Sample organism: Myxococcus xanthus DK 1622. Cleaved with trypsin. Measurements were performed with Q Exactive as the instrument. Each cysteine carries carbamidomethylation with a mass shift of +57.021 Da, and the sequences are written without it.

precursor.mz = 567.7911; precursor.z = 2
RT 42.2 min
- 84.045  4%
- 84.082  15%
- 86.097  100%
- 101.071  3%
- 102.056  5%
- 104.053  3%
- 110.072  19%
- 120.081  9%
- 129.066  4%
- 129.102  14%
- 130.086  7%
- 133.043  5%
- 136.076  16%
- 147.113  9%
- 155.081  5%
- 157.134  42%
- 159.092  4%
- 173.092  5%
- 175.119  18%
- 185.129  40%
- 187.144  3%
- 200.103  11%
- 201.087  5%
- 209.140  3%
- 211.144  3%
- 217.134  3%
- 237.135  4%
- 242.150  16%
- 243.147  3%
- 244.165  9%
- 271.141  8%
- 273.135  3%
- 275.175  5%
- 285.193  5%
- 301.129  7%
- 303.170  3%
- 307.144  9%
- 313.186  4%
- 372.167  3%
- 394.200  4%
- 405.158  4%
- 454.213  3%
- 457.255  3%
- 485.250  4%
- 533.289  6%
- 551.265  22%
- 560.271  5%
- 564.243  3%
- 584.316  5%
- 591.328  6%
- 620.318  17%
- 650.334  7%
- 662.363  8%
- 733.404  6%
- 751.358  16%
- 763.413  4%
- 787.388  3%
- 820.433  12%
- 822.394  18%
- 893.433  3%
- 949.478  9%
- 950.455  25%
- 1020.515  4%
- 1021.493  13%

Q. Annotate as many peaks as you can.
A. y1 +R at 175.12, y5 at 533.29, y6 +S at 620.32, y7 +M at 751.36, y8 +A at 822.39, y9 +A at 893.43, y10 +G at 950.46, y11 +A at 1021.49, b2 +IA at 185.13, b3 +G at 242.15, b4 +A at 313.19, a2 at 157.13, a4 at 285.19, AG-CO internal at 101.07, AG internal at 129.07, AGA internal at 200.10, AGAA internal at 271.14, imm. L/I at 86.10, imm. M at 104.05

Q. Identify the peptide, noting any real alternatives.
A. IAGAAMSGGLMR
Match probability: 0.99
Alternative assignments: none
Another precursor seems to contribute: IAYHVPFCK [z=2] - y1 at 147.11, y2 at 307.14, y3 at 454.21, b4 at 485.25, y4 at 551.27, b5 at 584.32, y5 at 650.33, y6 at 787.39